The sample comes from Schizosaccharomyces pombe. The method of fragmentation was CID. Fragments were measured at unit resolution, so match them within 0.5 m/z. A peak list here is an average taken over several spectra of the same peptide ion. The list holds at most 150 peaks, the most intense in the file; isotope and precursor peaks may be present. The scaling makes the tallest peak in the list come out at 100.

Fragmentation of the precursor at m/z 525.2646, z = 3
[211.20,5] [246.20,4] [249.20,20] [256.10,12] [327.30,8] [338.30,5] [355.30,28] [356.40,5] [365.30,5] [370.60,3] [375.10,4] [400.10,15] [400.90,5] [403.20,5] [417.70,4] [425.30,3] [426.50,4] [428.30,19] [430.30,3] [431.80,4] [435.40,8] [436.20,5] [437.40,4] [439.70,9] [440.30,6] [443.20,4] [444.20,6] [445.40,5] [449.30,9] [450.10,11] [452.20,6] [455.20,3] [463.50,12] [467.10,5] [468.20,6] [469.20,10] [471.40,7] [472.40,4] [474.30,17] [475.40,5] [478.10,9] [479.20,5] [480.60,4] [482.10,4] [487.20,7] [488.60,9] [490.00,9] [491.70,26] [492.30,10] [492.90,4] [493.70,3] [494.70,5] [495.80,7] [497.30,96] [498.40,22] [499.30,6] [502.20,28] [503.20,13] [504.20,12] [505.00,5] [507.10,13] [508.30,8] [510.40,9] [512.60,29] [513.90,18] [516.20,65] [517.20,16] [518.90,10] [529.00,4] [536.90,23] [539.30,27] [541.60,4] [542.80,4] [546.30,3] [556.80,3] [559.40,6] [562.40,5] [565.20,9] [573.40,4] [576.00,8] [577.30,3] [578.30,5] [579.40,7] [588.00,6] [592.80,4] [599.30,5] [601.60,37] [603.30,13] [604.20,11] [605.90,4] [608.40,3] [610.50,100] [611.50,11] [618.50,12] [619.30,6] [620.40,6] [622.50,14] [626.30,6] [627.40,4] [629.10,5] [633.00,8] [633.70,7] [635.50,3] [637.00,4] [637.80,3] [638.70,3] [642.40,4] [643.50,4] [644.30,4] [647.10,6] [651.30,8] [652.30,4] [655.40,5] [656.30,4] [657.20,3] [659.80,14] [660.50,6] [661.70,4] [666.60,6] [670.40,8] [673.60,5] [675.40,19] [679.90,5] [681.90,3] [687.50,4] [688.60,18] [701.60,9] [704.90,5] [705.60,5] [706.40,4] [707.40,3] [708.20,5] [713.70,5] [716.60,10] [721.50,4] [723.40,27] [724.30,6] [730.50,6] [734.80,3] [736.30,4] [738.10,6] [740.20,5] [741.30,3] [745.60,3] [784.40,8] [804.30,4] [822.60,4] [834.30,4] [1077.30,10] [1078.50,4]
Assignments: y2 +AR at 246.20 | y4 +PG at 400.10 | y5 +P at 497.30 | y5++ at 249.20 | y6 +E at 626.30 | y10++ at 536.90 | y11++ +F at 610.50 | y12++ +V at 659.80 | y13++ +L at 716.60 | b3 +AAL at 256.10 | b4 +V at 355.30 | b5 +F at 502.20 | b8 +GQM[+15.9949] at 834.30 | b10 +NE at 1077.30 | b10++ at 539.30 | y11-H2O++ or y11-NH3++ at 601.60 | b4 M+1 at 356.40 | y5 M+1 at 498.40 | b5 M+1 at 503.20 | b10 M+1 at 1078.50
Possible peptides:
1. AALVFGQM[+15.9949]NEPPGAR (99%)
Modified residues: oxidation on M8; Monoisotopic mass: 1572.7719 Da; Share of listed intensity explained: 33%; Protein's organism: Schizosaccharomyces pombe